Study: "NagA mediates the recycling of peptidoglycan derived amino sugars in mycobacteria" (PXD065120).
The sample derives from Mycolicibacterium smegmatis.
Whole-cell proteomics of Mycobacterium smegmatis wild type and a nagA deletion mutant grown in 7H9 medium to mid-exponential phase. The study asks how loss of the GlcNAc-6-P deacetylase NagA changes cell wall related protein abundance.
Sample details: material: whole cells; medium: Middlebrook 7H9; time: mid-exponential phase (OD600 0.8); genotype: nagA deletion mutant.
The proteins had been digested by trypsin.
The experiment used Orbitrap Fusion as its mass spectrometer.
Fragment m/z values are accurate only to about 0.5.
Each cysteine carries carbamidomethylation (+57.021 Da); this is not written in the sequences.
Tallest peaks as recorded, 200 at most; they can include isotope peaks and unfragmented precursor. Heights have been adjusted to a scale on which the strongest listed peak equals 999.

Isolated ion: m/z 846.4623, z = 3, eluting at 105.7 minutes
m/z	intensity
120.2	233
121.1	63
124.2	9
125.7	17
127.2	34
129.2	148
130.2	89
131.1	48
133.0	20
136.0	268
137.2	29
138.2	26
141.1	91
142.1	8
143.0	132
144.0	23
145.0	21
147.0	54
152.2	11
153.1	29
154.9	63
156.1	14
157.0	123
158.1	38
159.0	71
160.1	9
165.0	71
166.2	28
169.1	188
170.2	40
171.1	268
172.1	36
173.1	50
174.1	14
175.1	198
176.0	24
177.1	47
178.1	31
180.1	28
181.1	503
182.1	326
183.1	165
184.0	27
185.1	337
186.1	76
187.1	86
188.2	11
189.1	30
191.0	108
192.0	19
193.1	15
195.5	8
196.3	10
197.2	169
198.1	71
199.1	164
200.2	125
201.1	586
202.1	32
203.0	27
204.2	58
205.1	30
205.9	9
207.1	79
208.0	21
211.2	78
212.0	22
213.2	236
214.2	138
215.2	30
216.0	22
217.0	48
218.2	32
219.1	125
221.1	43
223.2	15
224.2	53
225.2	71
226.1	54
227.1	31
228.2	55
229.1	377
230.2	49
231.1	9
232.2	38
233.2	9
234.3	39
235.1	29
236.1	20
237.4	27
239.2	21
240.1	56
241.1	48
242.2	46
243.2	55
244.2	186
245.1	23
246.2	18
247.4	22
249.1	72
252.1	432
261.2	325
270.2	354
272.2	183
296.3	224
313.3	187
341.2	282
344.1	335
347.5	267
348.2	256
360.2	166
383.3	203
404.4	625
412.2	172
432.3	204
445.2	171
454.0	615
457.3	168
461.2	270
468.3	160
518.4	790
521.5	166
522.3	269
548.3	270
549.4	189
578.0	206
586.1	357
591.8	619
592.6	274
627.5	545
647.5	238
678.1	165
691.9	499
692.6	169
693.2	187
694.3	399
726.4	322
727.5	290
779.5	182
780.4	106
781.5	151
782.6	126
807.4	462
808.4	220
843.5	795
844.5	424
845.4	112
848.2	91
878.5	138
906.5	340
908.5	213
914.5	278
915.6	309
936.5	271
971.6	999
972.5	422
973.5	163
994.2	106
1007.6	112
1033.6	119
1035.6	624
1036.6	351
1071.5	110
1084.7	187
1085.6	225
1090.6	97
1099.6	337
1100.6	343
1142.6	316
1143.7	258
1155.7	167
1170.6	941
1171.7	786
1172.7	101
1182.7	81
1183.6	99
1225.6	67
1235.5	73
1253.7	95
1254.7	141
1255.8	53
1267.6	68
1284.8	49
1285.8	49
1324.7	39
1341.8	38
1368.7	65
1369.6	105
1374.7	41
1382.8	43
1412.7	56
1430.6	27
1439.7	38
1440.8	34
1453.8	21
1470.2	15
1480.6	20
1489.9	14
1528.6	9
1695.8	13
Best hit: RSPGGPAALVEFAEALGAPVVSTVGGK, probability 99%
PTMs: none; Elemental formula: C113H185N31O35; Monoisotopic mass: 2536.3649 Da; Mass error: +0.1 ppm; Matched intensity: 39%; Bonds covered: 19 of 26; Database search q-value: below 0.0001; Protein: acetolactate synthase (MSMEG_4460, A0R0P5); Protein positions: 217-243; Organism: Mycolicibacterium smegmatis
Matched peaks:
* 971.6 = y11
* 843.5 = y9
* 518.4 = b11++
* 404.4 = b9++
* 1035.6 = b11
* 591.8 = b12++
* 454.0 = b10++
* 627.5 = b13++
* 691.9 = b14++
* 807.4 = b9
* 844.5 = y9 isotope
* 972.5 = y11 isotope
* 694.3 = b8
* 1036.6 = b11 isotope
* 906.5 = b10
* 261.2 = y3
* 341.2 = b3
* 914.5 = y10
* 461.2 = y5
* 548.3 = y6
* 171.1 = b3++
* 120.2 = imm(F)
* 808.4 = b9 isotope
* 1084.7 = y12
* 244.2 = b2
* 779.5 = a9
* 1155.7 = y13
* 360.2 = y4
* 129.2 = a1 or y1-H2O
* 878.5 = a10
* 1007.6 = a11
* 1253.7 = b13
* 187.1 = y2-NH3
* 1182.7 = b12
* 204.2 = y2
* 243.2 = y3-H2O
* 228.2 = b5++
* 1285.8 = y14 isotope
* 1284.8 = y14
* 1382.8 = b14
* 1453.8 = b15